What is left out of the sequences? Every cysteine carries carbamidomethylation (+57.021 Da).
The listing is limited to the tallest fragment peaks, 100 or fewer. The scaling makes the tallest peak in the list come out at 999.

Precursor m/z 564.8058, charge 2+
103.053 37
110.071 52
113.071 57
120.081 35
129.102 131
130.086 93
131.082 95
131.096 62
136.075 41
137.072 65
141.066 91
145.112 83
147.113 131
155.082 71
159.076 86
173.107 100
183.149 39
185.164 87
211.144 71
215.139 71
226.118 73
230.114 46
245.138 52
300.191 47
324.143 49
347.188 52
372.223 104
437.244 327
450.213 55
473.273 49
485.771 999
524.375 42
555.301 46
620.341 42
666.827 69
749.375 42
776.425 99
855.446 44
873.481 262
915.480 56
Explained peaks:
mz,ion
485.77,y9++
437.24,y8++
873.48,y8
129.10,y1-H2O
147.11,y1
372.22,y3
776.43,y7
131.08,a2
130.09,y1-NH3
141.07,b2-H2O
159.08,b2
226.12,int PQ
155.08,int PG
473.27,y4
620.34,y5
120.08,imm. F
Best hit: ASPPGVFTPQK, probability 99%
Modifications: none | Formula: C52H81N13O15 | Precursor mass error: -0.4 ppm | Cleavages seen: 7 of 10 | Measured neutral mass: 1127.597 Da

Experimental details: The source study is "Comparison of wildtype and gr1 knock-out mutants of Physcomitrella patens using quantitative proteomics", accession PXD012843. The sample comes from Physcomitrium patens. Proteolysis: trypsin. Fragmentation was carried out by HCD, with Q Exactive as the instrument.